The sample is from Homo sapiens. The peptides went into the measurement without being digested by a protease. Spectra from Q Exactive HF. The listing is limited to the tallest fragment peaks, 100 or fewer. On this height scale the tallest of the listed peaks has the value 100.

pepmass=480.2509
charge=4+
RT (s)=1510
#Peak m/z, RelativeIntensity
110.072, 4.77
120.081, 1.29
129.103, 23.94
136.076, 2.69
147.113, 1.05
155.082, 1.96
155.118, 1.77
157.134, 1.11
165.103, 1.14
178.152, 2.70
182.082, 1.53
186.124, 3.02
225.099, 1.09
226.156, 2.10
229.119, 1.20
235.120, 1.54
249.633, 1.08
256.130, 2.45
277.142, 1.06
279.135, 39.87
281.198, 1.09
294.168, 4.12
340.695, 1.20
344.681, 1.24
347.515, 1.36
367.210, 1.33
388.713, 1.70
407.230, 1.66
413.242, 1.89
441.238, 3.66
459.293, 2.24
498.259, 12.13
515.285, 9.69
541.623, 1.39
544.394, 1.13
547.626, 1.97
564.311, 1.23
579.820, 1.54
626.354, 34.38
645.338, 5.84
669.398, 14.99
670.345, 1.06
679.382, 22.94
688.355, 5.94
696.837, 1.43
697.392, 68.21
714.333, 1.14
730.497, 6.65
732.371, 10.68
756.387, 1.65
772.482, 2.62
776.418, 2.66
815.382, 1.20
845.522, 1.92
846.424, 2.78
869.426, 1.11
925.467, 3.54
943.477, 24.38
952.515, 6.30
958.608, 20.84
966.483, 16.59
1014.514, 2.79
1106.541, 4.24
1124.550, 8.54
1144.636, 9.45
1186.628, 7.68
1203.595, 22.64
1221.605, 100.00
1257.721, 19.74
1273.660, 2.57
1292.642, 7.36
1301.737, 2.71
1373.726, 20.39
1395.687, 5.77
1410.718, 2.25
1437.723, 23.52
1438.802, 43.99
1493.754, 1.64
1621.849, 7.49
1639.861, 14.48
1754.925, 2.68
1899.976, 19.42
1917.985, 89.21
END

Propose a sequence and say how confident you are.
RHFGKAPGTPHSHTKPY (very strong)

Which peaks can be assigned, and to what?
[(182.082, "y1 +Y"), (279.135, "y2 +P"), (407.230, "y3 +K"), (645.338, "y5 +HT"), (732.371, "y6 +S"), (869.426, "y7 +H"), (966.483, "y8 +P"), (1124.550, "y10 +GT"), (1221.605, "y11 +P"), (1292.642, "y12 +A"), (294.168, "b2 +RH"), (441.238, "b3 +F"), (498.259, "b4 +G"), (249.633, "b4^2"), (626.354, "b5 +K"), (697.392, "b6 +A"), (952.515, "b9 +PGT"), (1186.628, "b11 +PH"), (1273.660, "b12 +S"), (1410.718, "b13 +H"), (756.387, "b14^2 +T"), (1639.861, "b15 +K"), (1106.541, "y10-18"), (1203.595, "y11-18"), (277.142, "b2-17"), (679.382, "b6-18"), (1493.754, "b14-18"), (1621.849, "b15-18"), (413.242, "a3"), (669.398, "a6"), (1917.985, "prec"), (155.082, "internal PG"), (186.124, "internal GK"), (225.099, "internal HS"), (226.156, "internal KP"), (235.120, "internal PH"), (256.130, "internal PGT"), (367.210, "internal HTK"), (688.355, "internal PHSHTK"), (110.072, "Imm-H"), (120.081, "Imm-F"), (136.076, "Imm-Y")]

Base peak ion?
m/z 1221.605, ion y11, the last 11 residues (PGTPHSHTKPY), charge 1+.

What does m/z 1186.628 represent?
The peak at m/z 1186.628 belongs to b11, i.e. the first 11 residues (RHFGKAPGTPH), charge 1+.